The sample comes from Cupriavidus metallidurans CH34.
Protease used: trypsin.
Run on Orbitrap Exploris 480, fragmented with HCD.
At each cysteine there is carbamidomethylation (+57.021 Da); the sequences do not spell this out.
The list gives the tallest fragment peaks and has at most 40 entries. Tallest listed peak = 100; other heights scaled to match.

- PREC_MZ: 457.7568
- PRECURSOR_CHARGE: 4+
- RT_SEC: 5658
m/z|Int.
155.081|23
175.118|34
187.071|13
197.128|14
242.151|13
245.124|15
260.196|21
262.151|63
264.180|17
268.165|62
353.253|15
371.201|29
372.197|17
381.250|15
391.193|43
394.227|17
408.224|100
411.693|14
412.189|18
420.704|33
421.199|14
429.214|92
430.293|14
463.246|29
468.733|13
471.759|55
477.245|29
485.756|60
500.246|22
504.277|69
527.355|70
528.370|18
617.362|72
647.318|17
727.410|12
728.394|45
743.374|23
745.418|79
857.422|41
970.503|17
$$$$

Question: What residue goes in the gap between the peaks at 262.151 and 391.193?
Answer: A gap of 129.042 fits glutamate (E), residue mass 129.043.

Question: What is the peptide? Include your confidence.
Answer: RKGNTGENLLQLLESR
Confidence in the match: 99%

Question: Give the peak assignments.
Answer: b8++ (429.214), y6 (745.418), y5 (617.362), y4 (504.277), y2 (262.151), b9++ (485.756), y6-NH3 (728.394), y3 (391.193), b8 (857.422), y1 (175.118), b8-NH3++ (420.704), b9-NH3++ (477.245), b7 (743.374), b7++ (372.197), b9 (970.503), y2-NH3 (245.124), int(GE) (187.071), int(LQ) (242.151), y6-H2O (727.410)

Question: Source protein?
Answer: Small ribosomal subunit protein uS4 (rpsD, Q1LI62), residues 83 to 98.